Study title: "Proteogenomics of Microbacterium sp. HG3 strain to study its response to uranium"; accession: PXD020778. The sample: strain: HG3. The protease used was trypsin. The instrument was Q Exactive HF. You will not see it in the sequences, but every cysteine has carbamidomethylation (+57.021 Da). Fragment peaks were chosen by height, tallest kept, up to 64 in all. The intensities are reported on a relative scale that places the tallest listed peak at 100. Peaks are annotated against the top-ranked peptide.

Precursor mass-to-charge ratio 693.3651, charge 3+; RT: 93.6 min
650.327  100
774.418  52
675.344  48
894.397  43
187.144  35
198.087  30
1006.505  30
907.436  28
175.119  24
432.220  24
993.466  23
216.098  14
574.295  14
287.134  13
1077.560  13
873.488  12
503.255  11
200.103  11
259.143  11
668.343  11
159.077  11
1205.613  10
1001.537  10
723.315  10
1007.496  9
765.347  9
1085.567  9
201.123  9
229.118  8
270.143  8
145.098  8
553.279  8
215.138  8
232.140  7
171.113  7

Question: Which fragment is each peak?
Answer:
- 159.08: a2
- 171.11: int AV
- 175.12: y1
- 200.10: int AQ
- 201.12: int VT
- 287.13: y2-NH3
- 432.22: y4
- 503.26: y5
- 574.30: y6
- 675.34: y7
- 723.32: b7
- 774.42: y8
- 873.49: y9
- 907.44: b9
- 1001.54: y10
- 1006.51: b10
- 1077.56: b11
- 1205.61: b12

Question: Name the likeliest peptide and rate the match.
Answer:
- DAWGHGVLAVAQVVTAAGAER, probability 0.99

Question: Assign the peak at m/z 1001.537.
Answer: The ion at m/z 1001.537 is y10, corresponding to the last 10 residues (QVVTAAGAER), charge 1+.

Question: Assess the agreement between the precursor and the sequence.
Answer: The error is +1.4 ppm relative to the theoretical m/z of 693.3641.